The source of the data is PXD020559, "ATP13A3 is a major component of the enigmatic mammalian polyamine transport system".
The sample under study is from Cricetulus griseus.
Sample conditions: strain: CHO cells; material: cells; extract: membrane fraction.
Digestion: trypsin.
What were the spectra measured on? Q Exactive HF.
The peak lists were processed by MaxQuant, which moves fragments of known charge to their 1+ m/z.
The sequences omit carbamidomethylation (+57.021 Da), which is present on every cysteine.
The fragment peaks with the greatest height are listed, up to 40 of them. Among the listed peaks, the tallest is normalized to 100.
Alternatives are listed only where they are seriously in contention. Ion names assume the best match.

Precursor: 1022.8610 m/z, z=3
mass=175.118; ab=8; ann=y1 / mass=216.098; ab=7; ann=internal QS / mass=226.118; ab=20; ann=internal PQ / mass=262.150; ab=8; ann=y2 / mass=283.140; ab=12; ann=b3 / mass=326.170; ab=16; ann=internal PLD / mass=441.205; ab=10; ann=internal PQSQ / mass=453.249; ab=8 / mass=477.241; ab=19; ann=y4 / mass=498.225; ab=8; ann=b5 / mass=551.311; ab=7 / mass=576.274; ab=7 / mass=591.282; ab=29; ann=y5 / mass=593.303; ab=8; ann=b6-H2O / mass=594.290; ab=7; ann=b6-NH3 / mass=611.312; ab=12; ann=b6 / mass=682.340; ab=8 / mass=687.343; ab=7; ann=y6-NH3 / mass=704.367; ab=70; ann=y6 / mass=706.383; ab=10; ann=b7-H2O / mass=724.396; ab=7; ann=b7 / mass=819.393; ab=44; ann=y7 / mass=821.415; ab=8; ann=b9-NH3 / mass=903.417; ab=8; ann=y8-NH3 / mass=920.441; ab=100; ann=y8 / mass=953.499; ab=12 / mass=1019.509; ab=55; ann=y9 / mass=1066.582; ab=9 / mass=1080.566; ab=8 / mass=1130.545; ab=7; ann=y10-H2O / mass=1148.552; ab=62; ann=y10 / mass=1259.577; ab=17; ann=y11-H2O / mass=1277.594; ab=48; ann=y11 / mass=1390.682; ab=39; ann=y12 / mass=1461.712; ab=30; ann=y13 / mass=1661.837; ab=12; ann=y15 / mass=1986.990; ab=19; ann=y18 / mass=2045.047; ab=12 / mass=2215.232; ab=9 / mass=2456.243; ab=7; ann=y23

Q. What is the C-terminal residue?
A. It is arginine (R).

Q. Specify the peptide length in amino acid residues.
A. Residues: 29.

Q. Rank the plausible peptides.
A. GPQSQILGGNKPLDSLALEEVTDLNSQSR, firm

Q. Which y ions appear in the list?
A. y1, y2, y4, y5, y6, y7, y8, y9, y10, y11, y12, y13, y15, y18 and y23.

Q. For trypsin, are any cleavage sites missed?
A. Zero.

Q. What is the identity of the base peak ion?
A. The ion observed at m/z 920.441 is y8. It represents the last 8 residues (TDLNSQSR), charge 1+.

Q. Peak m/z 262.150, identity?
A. The peak at m/z 262.150 comes from y2, that is, the last 2 residues (SR), charge 1+.